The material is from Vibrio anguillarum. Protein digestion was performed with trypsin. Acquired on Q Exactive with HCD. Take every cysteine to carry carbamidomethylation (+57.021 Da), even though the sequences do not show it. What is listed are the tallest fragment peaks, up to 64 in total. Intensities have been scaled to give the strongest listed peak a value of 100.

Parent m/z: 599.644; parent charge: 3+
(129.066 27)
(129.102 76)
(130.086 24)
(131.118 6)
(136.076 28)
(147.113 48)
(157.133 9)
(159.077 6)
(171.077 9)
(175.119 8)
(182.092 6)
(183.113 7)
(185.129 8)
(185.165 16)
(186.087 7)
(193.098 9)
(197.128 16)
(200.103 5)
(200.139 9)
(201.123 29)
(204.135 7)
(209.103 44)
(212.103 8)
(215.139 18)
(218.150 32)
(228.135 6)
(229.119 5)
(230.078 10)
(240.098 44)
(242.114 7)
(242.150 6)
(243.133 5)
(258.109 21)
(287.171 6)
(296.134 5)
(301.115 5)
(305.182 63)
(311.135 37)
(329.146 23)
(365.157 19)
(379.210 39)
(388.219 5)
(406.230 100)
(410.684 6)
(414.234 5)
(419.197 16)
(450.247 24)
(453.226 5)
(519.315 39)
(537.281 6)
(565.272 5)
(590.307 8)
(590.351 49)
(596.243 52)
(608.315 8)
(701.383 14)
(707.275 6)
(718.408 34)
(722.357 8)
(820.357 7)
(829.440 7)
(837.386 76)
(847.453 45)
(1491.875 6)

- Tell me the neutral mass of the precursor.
  Mass (neutral) 1795.910 Da, computed as (m/z − 1.00728) × 3.

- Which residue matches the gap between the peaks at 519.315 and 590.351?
  The difference is 71.036, which corresponds to alanine (A), residue mass 71.037.

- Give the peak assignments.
    147.113 y1 +K
  218.150 y2 +A
  305.182 y3 +S
  406.230 y4 +T
  519.315 y5 +I
  590.351 y6 +A
  718.408 y7 +Q
  847.453 y8 +E
  242.150 b2 +LQ
  379.210 b3 +H
  450.247 b4 +A
  537.281 b5 +S
  608.315 b6 +A
  722.357 b7 +N
  837.386 b8 +D
  419.197 b8++
  129.102 y1-H2O
  130.086 y1-NH3
  200.139 y2-H2O
  201.123 y2-NH3
  287.171 y3-H2O
  388.219 y4-H2O
  701.383 y7-NH3
  829.440 y8-H2O
  590.307 b6-H2O
  820.357 b8-NH3
  410.684 b8-NH3++
  157.133 int AI-CO
  159.077 int AS
  185.129 int AI
  186.087 int AN
  197.128 int IT-H2O
  200.103 int QA
  209.103 int HA
  215.139 int IT
  229.119 int DI
  230.078 int ND
  240.098 int EQ-H2O
  243.133 int IE
  258.109 int EQ
  296.134 int HAS
  301.115 int AND
  311.135 int EQA-H2O
  329.146 int EQA
  414.234 int QAIT

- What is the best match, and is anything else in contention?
  LQHASANDIEQAITSAK
Posterior probability: 0.99

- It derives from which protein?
  Aldehyde dehydrogenase family protein (EAY46_23365, A0ABR9ZBW8), residues 35 to 51; the same sequence is also encoded elsewhere (other genes: 1).

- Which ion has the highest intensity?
  mz=406.230; ion=y4; description=the last 4 residues (TSAK), charge 1+